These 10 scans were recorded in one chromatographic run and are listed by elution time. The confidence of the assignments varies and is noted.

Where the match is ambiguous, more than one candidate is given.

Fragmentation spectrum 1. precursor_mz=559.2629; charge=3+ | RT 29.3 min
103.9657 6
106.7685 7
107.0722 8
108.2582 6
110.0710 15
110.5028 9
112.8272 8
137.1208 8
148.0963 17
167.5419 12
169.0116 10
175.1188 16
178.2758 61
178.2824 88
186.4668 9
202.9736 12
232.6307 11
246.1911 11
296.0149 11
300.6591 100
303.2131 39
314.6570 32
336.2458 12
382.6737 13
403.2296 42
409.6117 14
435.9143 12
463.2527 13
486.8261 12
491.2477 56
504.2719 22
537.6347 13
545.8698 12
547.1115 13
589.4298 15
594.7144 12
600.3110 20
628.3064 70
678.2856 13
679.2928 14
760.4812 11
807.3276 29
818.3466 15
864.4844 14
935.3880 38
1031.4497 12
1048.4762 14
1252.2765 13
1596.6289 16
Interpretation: [TMT6plex]-TC[Carbamidomethyl]HIQEC[Carbamidomethyl]DK[Succinyl]R
Match confidence: strong
Error: +0.7 ppm; Residues the ladder does not order: T1-C2, C7-D8
Fragment assignments: 628.3064: b3 | 491.2477: b2 | 403.2296: y2 | 935.3880: y6 | 314.6570: b3++ | 807.3276: y5 | 600.3110: a3 | 175.1188: y1 | 110.0710: imm. H | 1048.4762: y7 | 463.2527: a2 | 678.2856: y4 | 1031.4497: y7-NH3

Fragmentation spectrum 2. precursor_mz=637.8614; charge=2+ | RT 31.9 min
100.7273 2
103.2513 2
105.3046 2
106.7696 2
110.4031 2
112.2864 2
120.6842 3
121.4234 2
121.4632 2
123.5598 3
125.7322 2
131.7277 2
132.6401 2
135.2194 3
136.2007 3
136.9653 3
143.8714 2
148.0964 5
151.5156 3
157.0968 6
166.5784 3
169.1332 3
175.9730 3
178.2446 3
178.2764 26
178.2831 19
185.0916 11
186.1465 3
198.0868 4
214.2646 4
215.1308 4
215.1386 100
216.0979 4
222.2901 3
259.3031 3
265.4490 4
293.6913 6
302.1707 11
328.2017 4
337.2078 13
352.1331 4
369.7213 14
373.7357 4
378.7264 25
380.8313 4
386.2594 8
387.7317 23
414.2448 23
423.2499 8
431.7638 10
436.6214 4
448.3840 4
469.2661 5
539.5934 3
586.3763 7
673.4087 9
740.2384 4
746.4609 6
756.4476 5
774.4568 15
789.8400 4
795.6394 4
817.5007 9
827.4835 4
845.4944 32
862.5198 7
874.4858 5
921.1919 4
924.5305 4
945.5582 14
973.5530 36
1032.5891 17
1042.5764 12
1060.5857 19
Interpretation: AK[TMT6plex]ESTVQSPV
Match confidence: very weak
Fragment assignments: 215.1386: y2 | 973.5530: b7 | 845.4944: b6 | 414.2448: b6-H2O++ | 1060.5857: b8 | 1032.5891: a8 | 945.5582: a7 | 1042.5764: b8-H2O | 302.1707: y3 | 817.5007: a6 | 423.2499: b6++ | 827.4835: b6-H2O

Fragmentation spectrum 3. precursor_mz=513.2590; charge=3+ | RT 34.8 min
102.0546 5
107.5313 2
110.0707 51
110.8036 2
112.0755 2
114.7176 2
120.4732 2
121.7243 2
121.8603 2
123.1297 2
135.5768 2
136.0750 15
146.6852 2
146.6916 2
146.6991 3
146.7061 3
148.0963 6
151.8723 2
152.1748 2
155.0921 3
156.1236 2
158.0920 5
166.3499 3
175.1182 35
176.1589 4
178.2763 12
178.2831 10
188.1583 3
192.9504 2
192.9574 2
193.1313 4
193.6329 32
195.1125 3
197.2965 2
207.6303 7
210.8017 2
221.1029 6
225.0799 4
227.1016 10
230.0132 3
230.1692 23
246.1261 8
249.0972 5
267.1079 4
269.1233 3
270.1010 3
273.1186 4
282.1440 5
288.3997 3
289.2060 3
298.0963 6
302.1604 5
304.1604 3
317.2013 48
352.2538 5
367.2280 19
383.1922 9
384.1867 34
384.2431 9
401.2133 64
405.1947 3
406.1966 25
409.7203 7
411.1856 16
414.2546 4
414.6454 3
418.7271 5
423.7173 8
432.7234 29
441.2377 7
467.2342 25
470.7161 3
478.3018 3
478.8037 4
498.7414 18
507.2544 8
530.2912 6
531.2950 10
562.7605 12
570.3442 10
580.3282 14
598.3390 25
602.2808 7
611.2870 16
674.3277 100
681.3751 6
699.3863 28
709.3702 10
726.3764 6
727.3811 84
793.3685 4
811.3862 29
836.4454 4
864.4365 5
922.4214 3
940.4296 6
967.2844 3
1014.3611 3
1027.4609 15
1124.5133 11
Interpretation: [TMT6plex]-SPPSEHC[Carbamidomethyl]IPER
Match confidence: very strong
Error: -0.4 ppm; From protein: Prothrombin (F2, A0A8C0SEK6); Position in protein: 207-217; Residues the ladder does not order: C7-I8
Fragment assignments: 674.3277: y5 | 727.3811: b5 | 401.2133: y3 | 110.0707: imm. H | 317.2013: b1 | 175.1182: y1 | 384.1867: y3-NH3 | 432.7234: b6++ | 811.3862: y6 | 699.3863: a5 | 598.3390: b4 | 406.1966: y6++ | 230.1692: whole tag | 611.2870: y10++ | 411.1856: int. PPSE | 1027.4609: y8 | 580.3282: b4-H2O | 562.7605: y9++ | 1124.5133: y9 | 570.3442: a4 | 227.1016: int. PE | 709.3702: b5-H2O | 507.2544: p-H2O+++ | 423.7173: b6-H2O++ | 602.2808: y10-H2O++ | 298.0963: int. HC[Carbamidomethyl] | 940.4296: y7 | 282.1440: int. PPS | 158.0920: y1-NH3 | 864.4365: b6 | 249.0972: int. EH-H2O | 102.0546: imm. E | 267.1079: int. EH | 414.2546: b2 | 836.4454: a6 | 793.3685: y6-H2O | 270.1010: int. HC[Carbamidomethyl]-CO | 289.2060: a1 | 922.4214: y7-H2O | 470.7161: y7++ | 195.1125: int. PP | 304.1604: y2

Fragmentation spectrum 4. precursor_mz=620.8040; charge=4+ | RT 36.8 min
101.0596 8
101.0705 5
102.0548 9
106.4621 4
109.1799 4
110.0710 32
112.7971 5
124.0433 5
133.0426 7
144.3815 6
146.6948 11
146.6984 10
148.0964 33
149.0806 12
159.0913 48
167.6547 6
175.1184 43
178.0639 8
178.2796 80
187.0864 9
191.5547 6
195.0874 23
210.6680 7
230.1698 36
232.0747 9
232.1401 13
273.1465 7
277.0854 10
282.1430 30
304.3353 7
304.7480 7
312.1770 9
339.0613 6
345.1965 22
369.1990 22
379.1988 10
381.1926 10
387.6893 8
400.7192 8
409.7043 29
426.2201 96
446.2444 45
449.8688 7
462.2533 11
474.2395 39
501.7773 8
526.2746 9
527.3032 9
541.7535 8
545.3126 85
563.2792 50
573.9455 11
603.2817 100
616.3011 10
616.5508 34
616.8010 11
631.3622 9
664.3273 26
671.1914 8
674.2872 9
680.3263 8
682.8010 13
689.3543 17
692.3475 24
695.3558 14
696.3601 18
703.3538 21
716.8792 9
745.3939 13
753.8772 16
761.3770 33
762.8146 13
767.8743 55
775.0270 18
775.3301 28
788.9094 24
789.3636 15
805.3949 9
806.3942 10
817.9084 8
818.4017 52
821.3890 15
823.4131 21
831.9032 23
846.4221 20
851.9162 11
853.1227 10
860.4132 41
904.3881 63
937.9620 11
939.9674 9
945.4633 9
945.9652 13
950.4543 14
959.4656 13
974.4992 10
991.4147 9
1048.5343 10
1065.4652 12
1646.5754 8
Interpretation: [TMT6plex]-DEEWDSGK[TMT6plex]EQGPTHGHGR
Match confidence: very strong
Error: -0.5 ppm; Residues the ladder does not order: none
Fragment assignments: 603.2817: b3 | 426.2201: y4 | 904.3881: b5 | 767.8743: b9++ | 818.4017: y8 | 563.2792: y5 | 159.0913: imm. W | 446.2444: a2 | 175.1184: y1 | 860.4132: b11++ | 474.2395: b2 | 230.1698: whole tag | 616.5508: p-NH3++++ | 761.3770: y7 | 110.0710: imm. H | 282.1430: y5++ | 409.7043: y8++ | 664.3273: y6 | 788.9094: y13++ | 831.9032: b10++ | 195.0874: int. HG | 345.1965: b1 | 369.1990: y3 | 703.3538: b8++ | 846.4221: y14++ | 789.3636: b4 | 950.4543: b13-H2O++ | 232.1401: y2 | 959.4656: b13++ | 745.3939: y12++ | 616.8010: p-NH3++++ 13C | 616.3011: p-H2O++++ | 381.1926: y7++ | 716.8792: y11++ | 526.2746: y13+++ | 102.0548: imm. E | 991.4147: b6 | 631.3622: int. SGK[TMT6plex]E | 101.0705: imm. Q

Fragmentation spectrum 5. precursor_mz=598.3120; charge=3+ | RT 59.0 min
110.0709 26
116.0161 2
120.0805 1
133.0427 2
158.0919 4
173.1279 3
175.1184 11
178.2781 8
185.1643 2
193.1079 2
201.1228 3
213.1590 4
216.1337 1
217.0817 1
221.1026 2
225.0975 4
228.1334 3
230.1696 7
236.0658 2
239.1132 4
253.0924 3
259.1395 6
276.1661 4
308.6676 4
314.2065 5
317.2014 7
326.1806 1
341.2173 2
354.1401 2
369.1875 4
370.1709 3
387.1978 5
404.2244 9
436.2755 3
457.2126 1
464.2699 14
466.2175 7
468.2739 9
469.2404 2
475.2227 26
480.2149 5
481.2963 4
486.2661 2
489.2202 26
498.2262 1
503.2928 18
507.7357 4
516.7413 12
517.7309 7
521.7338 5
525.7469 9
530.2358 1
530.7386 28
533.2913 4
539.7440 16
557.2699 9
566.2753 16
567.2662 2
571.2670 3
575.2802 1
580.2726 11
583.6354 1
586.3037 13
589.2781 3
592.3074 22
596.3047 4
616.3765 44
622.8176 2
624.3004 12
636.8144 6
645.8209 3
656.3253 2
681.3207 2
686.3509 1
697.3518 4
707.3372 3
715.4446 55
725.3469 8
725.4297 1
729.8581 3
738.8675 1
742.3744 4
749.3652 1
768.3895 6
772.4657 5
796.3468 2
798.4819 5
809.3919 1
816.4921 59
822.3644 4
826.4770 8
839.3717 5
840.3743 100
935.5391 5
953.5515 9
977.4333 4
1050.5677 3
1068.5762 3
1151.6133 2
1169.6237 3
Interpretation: [TMT6plex]-SFC[Carbamidomethyl]TDHTVLVQTR
Match confidence: very strong
Error: +0.1 ppm; Residues the ladder does not order: none
Fragment assignments: 840.3743: b5 | 816.4921: y7 | 715.4446: y6 | 616.3765: y5 | 530.7386: b7-H2O++ | 110.0709: imm. H | 489.2202: b6++ | 592.3074: p-H2O+++ | 503.2928: y4 | 539.7440: b7++ | 464.2699: b2 | 624.3004: b3 | 175.1184: y1 | 580.2726: b8-H2O++ | 953.5515: y8 | 404.2244: y3 | 468.2739: y8-H2O++ | 725.3469: b4 | 317.2014: b1 | 230.1696: whole tag | 636.8144: b9-H2O++ | 259.1395: y2-NH3 | 480.2149: b6-H2O++ | 387.1978: y3-NH3 | 798.4819: y7-H2O | 935.5391: y8-H2O | 314.2065: int. TVL | 697.3518: a4 | 822.3644: b5-H2O | 225.0975: int. DH-CO | 158.0919: y1-NH3 | 276.1661: y2 | 977.4333: b6 | 596.3047: a3 | 213.1590: int. VL | 239.1132: int. HT | 173.1279: int. TV-CO | 645.8209: b9++ | 589.2781: b8++ | 201.1228: int. TV | 707.3372: b4-H2O | 1068.5762: y9 | 228.1334: int. VQ | 253.0924: int. DH | 1169.6237: y10 | 729.8581: y12-H2O++ | 436.2755: a2 | 1050.5677: y9-H2O | 656.3253: y11-H2O++ | 185.1643: int. VL-CO | 341.2173: int. LVQ | 221.1026: int. HT-H2O | 486.2661: y4-NH3 | 1151.6133: y10-H2O | 354.1401: int. TDH | 133.0427: imm. C(cam) | 120.0805: imm. F | 686.3509: b10-H2O++ | 738.8675: y12++ | 217.0817: int. TD

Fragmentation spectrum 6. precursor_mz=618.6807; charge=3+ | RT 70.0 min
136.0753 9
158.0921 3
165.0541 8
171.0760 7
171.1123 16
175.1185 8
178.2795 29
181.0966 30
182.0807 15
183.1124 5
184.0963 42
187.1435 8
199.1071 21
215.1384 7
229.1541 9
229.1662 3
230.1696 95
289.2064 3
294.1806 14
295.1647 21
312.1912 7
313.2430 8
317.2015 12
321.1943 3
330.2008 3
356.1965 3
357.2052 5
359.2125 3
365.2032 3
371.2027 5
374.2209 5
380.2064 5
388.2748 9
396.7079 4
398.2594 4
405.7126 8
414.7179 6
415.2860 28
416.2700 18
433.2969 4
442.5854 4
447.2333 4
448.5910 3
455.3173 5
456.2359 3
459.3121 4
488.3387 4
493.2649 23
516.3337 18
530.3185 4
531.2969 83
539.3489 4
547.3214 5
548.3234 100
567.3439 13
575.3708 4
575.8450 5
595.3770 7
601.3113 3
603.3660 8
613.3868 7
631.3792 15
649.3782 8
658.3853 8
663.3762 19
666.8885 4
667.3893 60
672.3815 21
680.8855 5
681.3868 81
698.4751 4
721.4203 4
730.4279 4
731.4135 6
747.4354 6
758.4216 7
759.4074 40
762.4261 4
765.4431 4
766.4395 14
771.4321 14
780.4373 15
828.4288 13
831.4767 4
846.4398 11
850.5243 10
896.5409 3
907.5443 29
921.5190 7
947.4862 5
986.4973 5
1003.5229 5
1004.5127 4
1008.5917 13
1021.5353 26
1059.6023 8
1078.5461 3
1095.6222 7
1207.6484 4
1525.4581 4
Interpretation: [TMT6plex]-SVDK[Succinyl]STGK[TMT6plex]PTLY
Match confidence: strong
Error: +0.8 ppm; Residues the ladder does not order: P9-T10
Fragment assignments: 230.1696: whole tag | 531.2969: b3 | 681.3868: b8++ | 759.4074: b4 | 181.0966: int. PT-H2O | 907.5443: y6 | 415.2860: int. GK[TMT6plex] | 493.2649: y4 | 295.1647: y2 | 199.1071: int. PT | 672.3815: b8-H2O++ | 516.3337: int. TGK[TMT6plex] | 416.2700: b2 | 171.1123: int. PT-CO | 780.4373: b10++ | 182.0807: y1 | 771.4321: b10-H2O++ | 294.1806: int. PTL-H2O | 1008.5917: y7 | 828.4288: b5-H2O | 317.2015: b1 | 846.4398: b5 | 850.5243: y5 | 388.2748: a2 | 136.0753: imm. Y | 187.1435: int. TL-CO | 603.3660: int. STGK[TMT6plex] | 215.1384: int. TL | 1095.6222: y8 | 613.3868: int. TGK[TMT6plex]P | 312.1912: int. PTL | 414.7179: b5-H2O++ | 731.4135: a4 | 380.2064: b4++ | 371.2027: b4-H2O++ | 947.4862: b6 | 986.4973: b7-H2O | 455.3173: int. K[TMT6plex]P | 398.2594: b2-H2O | 1004.5127: b7 | 289.2064: a1

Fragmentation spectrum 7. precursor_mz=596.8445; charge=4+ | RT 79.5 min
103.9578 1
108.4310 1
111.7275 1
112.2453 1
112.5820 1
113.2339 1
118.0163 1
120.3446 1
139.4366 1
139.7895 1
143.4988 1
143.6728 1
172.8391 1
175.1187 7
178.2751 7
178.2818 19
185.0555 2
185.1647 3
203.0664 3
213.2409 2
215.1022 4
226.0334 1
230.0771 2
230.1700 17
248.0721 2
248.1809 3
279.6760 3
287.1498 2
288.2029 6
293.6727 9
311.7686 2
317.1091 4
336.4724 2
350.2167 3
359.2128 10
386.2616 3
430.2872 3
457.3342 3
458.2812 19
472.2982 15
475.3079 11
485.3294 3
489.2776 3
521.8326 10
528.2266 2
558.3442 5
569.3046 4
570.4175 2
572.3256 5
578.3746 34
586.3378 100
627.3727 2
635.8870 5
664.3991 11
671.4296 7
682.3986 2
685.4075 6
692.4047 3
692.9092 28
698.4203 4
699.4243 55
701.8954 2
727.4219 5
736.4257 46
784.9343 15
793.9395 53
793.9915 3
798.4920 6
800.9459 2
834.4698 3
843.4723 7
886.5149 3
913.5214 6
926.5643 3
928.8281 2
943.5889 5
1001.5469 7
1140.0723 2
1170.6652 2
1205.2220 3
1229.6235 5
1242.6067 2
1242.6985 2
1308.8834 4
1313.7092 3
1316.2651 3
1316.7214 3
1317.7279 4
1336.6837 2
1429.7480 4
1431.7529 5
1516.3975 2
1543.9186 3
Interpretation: [TMT6plex]-EVQLVDSGGDLVK[TMT6plex]PGGSLR
Match confidence: moderate
Fragment assignments: 586.3378: b3 | 699.4243: b4 | 793.9395: y14++ | 736.4257: y13++ | 578.3746: y9++ | 692.9092: y12++ | 458.2812: b2 | 230.1700: whole tag | 784.9343: y14-H2O++ | 472.2982: y7++ | 664.3991: y11++ | 521.8326: y8++ | 359.2128: b1 | 293.6727: y6++ | 843.4723: y15++ | 671.4296: a4 | 175.1187: y1 | 288.2029: y2 | 913.5214: b6 | 798.4920: b5 | 558.3442: a3 | 1229.6235: b10 | 943.5889: y7 | 727.4219: y13-H2O++ | 635.8870: y10++ | 215.1022: int. VD | 317.1091: int. DSGG | 926.5643: y7-NH3 | 430.2872: a2 | 489.2776: y5 | 834.4698: y15-H2O++ | 457.3342: int. VK[TMT6plex] | 203.0664: int. DS | 185.0555: int. DS-H2O | 570.4175: int. LVK[TMT6plex] | 682.3986: b4-NH3 | 627.3727: y10-NH3++ | 230.0771: int. GGD

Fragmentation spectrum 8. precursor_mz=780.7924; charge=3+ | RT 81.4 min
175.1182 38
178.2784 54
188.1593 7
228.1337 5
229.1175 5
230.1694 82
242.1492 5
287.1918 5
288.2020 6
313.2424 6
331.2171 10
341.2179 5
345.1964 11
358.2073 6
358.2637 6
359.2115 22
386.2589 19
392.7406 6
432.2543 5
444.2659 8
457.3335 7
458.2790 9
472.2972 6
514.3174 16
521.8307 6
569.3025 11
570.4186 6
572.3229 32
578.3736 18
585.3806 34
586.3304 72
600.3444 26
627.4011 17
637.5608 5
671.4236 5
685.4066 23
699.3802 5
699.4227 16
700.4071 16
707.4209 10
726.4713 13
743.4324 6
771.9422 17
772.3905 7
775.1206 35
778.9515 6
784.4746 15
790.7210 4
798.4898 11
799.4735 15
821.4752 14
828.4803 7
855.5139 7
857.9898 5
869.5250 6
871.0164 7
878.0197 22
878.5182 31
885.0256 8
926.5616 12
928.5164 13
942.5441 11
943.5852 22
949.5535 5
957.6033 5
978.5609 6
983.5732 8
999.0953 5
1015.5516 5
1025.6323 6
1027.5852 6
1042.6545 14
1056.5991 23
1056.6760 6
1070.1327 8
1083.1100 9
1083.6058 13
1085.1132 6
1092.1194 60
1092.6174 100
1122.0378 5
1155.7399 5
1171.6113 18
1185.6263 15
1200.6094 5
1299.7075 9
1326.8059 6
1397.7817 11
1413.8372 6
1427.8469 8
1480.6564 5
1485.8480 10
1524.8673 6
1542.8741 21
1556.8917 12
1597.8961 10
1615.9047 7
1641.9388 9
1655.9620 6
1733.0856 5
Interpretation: [TMT6plex]-EVQLVGSGGELVK[TMT6plex]PGGSLR
Match confidence: moderate
Fragment assignments: 230.1694: whole tag | 175.1182: y1 | 775.1206: p-NH3+++ | 878.5182: b13++ 13C | 943.5852: y7 | 359.2115: b1 | 878.0197: b13++ | 1542.8741: y14 | 578.3736: y9++ | 771.9422: y14++ | 699.4227: b4 | 1185.6263: b10 | 1042.6545: y8 | 821.4752: y15++ | 942.5441: b7 | 798.4898: b5 | 1397.7817: b12 | 1485.8480: y13 | 331.2171: a1 | 458.2790: b2 | 1641.9388: y15 | 983.5732: b16++ | 855.5139: b6 | 743.4324: y13++ | 521.8307: y8++ | 472.2972: y7++ | 1025.6323: y8-NH3 | 358.2073: y3-NH3 | 1524.8673: y14-H2O | 570.4186: int. LVK[TMT6plex] | 288.2020: y2 | 432.2543: y4 | 1155.7399: y9 | 341.2179: int. VQL | 671.4236: a4

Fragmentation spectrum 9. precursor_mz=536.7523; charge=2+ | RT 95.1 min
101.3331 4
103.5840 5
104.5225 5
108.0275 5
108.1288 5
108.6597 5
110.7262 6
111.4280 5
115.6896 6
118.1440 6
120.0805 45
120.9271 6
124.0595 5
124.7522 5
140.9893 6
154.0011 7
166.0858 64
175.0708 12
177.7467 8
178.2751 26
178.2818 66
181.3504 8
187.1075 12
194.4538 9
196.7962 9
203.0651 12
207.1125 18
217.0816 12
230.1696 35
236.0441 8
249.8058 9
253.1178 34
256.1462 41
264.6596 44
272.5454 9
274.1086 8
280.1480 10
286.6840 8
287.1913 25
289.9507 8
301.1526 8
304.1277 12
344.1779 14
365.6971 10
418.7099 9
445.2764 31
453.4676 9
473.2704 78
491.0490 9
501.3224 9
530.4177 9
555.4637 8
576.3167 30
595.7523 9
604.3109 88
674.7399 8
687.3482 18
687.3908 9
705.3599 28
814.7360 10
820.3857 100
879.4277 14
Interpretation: [TMT6plex]-GWMTDSF
Match confidence: very strong
Error: +0.2 ppm; From protein: Apolipoprotein C-III (APOC3, P12279); Position in protein: 61-67; Residues the ladder does not order: none
Fragment assignments: 820.3857: b5 | 604.3109: b3 | 473.2704: b2 | 166.0858: y1 | 120.0805: imm. F | 230.1696: whole tag | 253.1178: y2 | 445.2764: a2 | 576.3167: a3 | 705.3599: b4 | 287.1913: b1 | 687.3482: b4-H2O | 217.0816: int. TD | 203.0651: int. DS | 175.0708: int. DS-CO

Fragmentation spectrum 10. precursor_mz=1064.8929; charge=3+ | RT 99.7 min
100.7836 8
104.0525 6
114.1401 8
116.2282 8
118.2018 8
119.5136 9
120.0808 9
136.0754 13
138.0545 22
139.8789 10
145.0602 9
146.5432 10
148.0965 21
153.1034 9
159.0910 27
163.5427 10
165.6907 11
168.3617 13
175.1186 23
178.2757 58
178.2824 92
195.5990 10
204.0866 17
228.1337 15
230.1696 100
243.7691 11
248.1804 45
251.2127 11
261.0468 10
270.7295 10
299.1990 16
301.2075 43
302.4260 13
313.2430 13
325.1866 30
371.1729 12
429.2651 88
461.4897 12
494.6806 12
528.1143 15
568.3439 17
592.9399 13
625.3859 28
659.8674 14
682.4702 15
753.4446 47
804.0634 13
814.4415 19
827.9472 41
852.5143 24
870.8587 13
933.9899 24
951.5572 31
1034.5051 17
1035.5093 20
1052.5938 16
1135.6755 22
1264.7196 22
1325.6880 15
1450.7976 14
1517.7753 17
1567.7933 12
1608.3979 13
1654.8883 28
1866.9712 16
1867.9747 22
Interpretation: [TMT6plex]-AQPVQVAEGSEPDGFWEALGGK[TMT6plex]AAYR selected as M+1
Match confidence: very strong
From protein: Gelsolin (GSN, A0A8I3P0N3); Position in protein: 716-741; Residues the ladder does not order: P3-V4, A7-E8, G9-E11, P12-D13, G14-F15, A18-L19, G20-Y25
Fragment assignments: 230.1696: whole tag | 429.2651: b2 | 753.4446: b5 | 301.2075: b1 | 827.9472: y13++ | 951.5572: y7 | 325.1866: int. QPV | 625.3859: b4 | 1654.8883: y13 | 159.0910: imm. W | 933.9899: y15++ | 852.5143: b6 | 175.1186: y1 | 1867.9747: y15 13C | 1135.6755: y9 | 1264.7196: y10 | 568.3439: y9++ | 1052.5938: b8 | 1866.9712: y15 | 1325.6880: b11 | 228.1337: int. LGG | 1450.7976: y11 | 136.0754: imm. Y | 120.0808: imm. F

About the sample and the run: The study's record names Canis lupus familiaris and Angiostrongylus vasorum. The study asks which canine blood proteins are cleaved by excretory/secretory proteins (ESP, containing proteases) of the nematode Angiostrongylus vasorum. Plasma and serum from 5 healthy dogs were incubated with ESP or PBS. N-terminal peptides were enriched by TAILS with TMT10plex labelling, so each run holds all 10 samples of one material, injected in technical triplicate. The sample: material: serum; health: healthy; tmt channels: Angiostrongylus vasorum ESP-treated and PBS control, 5 dogs each; extract: post-polymer N-terminal peptides (TAILS). Enzyme used for proteolysis: trypsin. MS/MS on Orbitrap Fusion Lumos, fragmentation by HCD.